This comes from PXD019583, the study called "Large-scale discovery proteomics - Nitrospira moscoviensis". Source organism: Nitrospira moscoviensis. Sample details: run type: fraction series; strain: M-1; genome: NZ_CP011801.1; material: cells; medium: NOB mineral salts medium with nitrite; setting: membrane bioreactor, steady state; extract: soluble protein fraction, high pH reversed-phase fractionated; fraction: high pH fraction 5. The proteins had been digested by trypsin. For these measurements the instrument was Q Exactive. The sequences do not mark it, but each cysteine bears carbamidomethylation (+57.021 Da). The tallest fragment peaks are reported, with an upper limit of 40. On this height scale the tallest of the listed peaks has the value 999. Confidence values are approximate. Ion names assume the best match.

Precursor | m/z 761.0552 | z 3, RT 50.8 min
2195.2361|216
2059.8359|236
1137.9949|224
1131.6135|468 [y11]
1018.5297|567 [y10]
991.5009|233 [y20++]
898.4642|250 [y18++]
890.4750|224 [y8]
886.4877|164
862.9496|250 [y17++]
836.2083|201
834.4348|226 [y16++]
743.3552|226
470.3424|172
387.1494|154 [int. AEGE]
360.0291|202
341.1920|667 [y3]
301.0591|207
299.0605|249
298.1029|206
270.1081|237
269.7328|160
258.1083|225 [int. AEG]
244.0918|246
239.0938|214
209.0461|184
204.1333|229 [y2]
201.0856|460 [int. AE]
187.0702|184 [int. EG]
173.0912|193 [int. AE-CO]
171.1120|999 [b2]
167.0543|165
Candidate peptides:
#1 VAEGEAGGITQHIGAYTVSVHGK [0.90]
PTMs: none
Formula: C99H157N29O33
Mass error: -2.7 ppm
Bonds covered: 10 of 22
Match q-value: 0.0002
Protein match: Translation initiation factor IF-2 (infB, A0A0K2GJQ7)
Species: Nitrospira moscoviensis
Neutral mass: 2280.144 Da